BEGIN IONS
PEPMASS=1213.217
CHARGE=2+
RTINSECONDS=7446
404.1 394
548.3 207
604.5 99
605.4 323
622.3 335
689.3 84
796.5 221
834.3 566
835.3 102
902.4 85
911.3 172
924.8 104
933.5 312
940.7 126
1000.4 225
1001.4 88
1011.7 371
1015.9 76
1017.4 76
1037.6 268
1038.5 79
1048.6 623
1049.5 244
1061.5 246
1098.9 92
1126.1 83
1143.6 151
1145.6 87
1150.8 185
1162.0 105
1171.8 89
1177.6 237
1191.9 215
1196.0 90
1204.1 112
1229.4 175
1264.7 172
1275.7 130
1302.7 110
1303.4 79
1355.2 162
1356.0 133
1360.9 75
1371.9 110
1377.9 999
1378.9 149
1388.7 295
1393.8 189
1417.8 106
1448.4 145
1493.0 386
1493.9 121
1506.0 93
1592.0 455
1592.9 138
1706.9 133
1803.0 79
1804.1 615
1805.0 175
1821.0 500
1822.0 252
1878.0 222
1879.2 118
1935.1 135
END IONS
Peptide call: (+304.21)-VSMPDVDLNLK(+304.21)GPK(+304.21)
Conf.: confident, 99%
Formula: C90[13C]21H188N20[15N]6O30S
Bond coverage: 12 of 13
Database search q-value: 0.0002
Taxon: Homo sapiens
Precursor neutral mass: 2424.419 Da
Order not fixed by the main ion series: P13-K14
What each peak is:
b1	404.1
y2	548.3
y3	605.4
b3	622.3
y9++	796.5
b5	834.3
b5 M+1	835.3
b6	933.5
y13++	1011.7
y4	1037.6
y4 M+1	1038.5
b7	1048.6
b7 M+1	1049.5
b8-H2O	1143.6
y5	1150.8
p-H2O++	1204.1
y6	1264.7
b9	1275.7
y7-NH3	1360.9
y7	1377.9
y7 M+1	1378.9
b10	1388.7
y8	1493.0
y8 M+1	1493.9
y9	1592.0
y9 M+1	1592.9
y10	1706.9
b11-H2O	1803.0
y11	1804.1
y11 M+1	1805.0
b11	1821.0
b11 M+1	1822.0
b12	1878.0
y12	1935.1

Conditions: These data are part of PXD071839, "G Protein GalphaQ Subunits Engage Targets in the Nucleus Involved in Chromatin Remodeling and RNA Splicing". The sample under study is from Homo sapiens. Sample conditions: strain: HEK293A; material: cells; extract: streptavidin pulldown of biotinylated proteins; multiplexed conditions: Galphaq(Q209L)-TurboID, Galphaq(wild type)-TurboID, TurboID-CaaX control. Proteins were subjected to digestion with trypsin. Fragmentation was carried out by CID, with Orbitrap Fusion as the instrument. The fragment scans are low resolution (about ±0.5 m/z).